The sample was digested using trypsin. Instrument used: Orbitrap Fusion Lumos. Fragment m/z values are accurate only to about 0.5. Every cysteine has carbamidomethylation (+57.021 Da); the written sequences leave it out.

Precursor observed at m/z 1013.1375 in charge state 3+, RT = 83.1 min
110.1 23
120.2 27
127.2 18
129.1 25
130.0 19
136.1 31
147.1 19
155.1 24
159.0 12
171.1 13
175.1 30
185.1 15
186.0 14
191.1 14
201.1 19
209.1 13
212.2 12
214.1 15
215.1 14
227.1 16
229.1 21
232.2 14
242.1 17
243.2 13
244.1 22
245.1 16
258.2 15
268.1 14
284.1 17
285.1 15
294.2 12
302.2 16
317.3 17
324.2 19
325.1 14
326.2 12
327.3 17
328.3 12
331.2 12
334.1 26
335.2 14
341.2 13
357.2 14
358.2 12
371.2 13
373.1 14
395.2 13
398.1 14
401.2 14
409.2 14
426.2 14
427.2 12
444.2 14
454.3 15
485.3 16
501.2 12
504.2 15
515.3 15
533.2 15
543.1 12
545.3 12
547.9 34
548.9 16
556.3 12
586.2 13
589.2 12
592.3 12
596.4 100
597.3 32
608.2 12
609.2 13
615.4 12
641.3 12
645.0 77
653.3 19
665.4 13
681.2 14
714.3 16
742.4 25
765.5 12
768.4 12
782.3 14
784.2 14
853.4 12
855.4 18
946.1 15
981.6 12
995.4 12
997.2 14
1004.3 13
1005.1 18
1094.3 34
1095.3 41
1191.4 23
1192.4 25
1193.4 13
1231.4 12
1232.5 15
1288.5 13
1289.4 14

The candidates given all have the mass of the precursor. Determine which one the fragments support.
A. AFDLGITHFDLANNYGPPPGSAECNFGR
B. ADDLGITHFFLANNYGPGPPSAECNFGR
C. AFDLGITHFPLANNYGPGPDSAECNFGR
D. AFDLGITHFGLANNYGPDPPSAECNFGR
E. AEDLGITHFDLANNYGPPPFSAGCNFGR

The peptide is AFDLGITHFDLANNYGPPPGSAECNFGR (A).

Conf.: 99%
Labelled peaks:
- 110.1: imm. H
- 120.2: imm. F
- 136.1: imm. Y
- 175.1: y1
- 214.1: y2-H2O
- 232.2: y2
- 334.1: b3
- 504.2: b5
- 547.9: y10²⁺
- 596.4: y11²⁺
- 645.0: y12²⁺
- 653.3: y5
- 765.5: b14²⁺
- 782.3: y6
- 853.4: y7
- 855.4: b8
- 1094.3: y10
- 1191.4: y11
- 1288.5: y12